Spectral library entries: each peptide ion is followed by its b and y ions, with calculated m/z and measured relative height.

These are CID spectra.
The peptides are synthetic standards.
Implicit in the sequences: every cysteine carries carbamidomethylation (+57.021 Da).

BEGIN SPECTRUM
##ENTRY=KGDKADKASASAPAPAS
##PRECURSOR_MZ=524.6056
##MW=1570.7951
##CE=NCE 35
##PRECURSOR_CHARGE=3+
m/z (Th)	abundance (%)	ion
274.1397	30	y3
442.2296	5	y5
513.2667	3	y6
565.7936	16	b12²⁺
614.3200	3	b13²⁺
615.3097	2	b6
636.3331	2	y14²⁺
649.8386	100	b14²⁺
722.3574	2	y16²⁺
733.8835	49	b16²⁺
END SPECTRUM

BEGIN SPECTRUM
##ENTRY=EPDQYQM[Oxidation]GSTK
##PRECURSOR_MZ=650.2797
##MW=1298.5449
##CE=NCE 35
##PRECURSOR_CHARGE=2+
m/z (Th)	abundance (%)	ion
248.1605	18	y2
335.1925	11	y3
392.2140	50	y4
479.7186	7	y8²⁺
537.2321	50	y9²⁺
539.2494	73	y5
585.7584	7	y10²⁺
633.2515	32	b5
667.3079	100	y6
830.3713	73	y7
958.4299	7	y8
1052.3989	2	b9
1073.4568	2	y9
END SPECTRUM

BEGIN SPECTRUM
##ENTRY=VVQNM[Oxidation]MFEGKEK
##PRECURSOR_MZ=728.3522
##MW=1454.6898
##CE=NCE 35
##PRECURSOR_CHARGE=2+
m/z (Th)	abundance (%)	ion
276.1554	7	y2
327.2027	5	b3
369.1951	2	y6²⁺
404.2504	2	y3
441.2456	4	b4
461.2718	27	y4
508.2330	2	y8²⁺
565.2545	9	y9²⁺
588.2810	29	b5
590.3144	14	y5
629.2838	59	y10²⁺
655.2994	11	b11²⁺
678.8179	33	y11²⁺
719.3215	100	b6
737.3828	12	y6
866.3899	5	b7
868.4233	13	y7
995.4325	7	b8
1015.4587	11	y8
1052.4540	2	b9
1129.5016	33	y9
1180.5490	7	b10
1257.5602	14	y10
1309.5916	12	b11
END SPECTRUM

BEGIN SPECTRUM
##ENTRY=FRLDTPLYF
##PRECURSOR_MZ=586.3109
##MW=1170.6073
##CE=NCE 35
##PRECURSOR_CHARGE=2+
m/z (Th)	abundance (%)	ion
166.0863	1	y1
329.1496	19	y2
422.2398	2	b7²⁺
503.7715	100	b8²⁺
532.2878	2	b4
539.2864	12	y4
633.3355	13	b5
640.3341	2	y5
843.4723	31	b7
1006.5356	24	b8
END SPECTRUM

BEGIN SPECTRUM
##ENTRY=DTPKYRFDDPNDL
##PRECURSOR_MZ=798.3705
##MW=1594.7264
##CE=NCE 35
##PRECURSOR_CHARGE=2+
m/z (Th)	abundance (%)	ion
361.1718	2	y3
442.2296	7	b4
458.2245	63	y4
512.2484	2	b8²⁺
569.7618	3	b9²⁺
573.2515	19	y5
605.2930	3	b5
641.8068	5	y10²⁺
675.3097	18	b11²⁺
688.2784	1	y6
690.3331	76	y11²⁺
732.8231	84	b12²⁺
740.8570	42	y12²⁺
761.3940	4	b6
835.3469	3	y7
908.4625	7	b7
991.4479	8	y8
1023.4894	43	b8
1138.5164	100	b9
1154.5112	11	y9
1282.6062	2	y10
1379.6591	3	y11
END SPECTRUM

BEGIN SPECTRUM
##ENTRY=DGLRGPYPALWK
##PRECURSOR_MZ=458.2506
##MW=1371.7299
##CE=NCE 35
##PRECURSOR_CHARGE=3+
m/z (Th)	abundance (%)	ion
173.0557	2	b2
286.1397	2	b3
298.6612	3	b6²⁺
307.6867	100	y5²⁺
333.1921	2	y2
380.1928	54	b7²⁺
428.7192	11	b8²⁺
437.7447	2	y7²⁺
442.2408	2	b4
446.2762	12	y3
499.2623	1	b5
517.3133	14	y4
520.7798	2	b10²⁺
544.3060	13	y9²⁺
600.8480	18	y10²⁺
614.3661	63	y5
629.3588	3	y11²⁺
759.3784	27	b7
777.4294	2	y6
END SPECTRUM

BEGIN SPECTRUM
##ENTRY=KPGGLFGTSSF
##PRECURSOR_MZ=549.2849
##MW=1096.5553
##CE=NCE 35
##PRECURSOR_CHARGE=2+
m/z (Th)	abundance (%)	ion
166.0863	28	y1
226.1550	6	b2
253.1183	45	y2
283.1765	2	b3
340.1979	18	b4
423.2294	3	b9²⁺
441.1980	5	y4
453.2820	29	b5
466.7455	17	b10²⁺
498.2195	17	y5
600.3504	40	b6
645.2878	19	y6
657.3719	14	b7
758.4196	67	b8
845.4516	75	b9
872.4149	6	y9
932.4836	100	b10
969.4677	1	y10
END SPECTRUM

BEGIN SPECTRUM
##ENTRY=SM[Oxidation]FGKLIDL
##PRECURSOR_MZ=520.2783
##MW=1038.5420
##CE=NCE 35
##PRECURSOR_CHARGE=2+
m/z (Th)	abundance (%)	ion
235.0747	31	b2
247.1288	54	y2
360.2129	5	y3
382.1431	12	b3
397.2175	5	b7²⁺
439.1646	2	b4
454.7310	89	b8²⁺
473.2970	6	y4
476.7622	6	y8²⁺
567.2595	8	b5
601.3920	2	y5
658.4134	27	y6
680.3436	13	b6
793.4277	100	b7
805.4818	84	y7
908.4546	27	b8
END SPECTRUM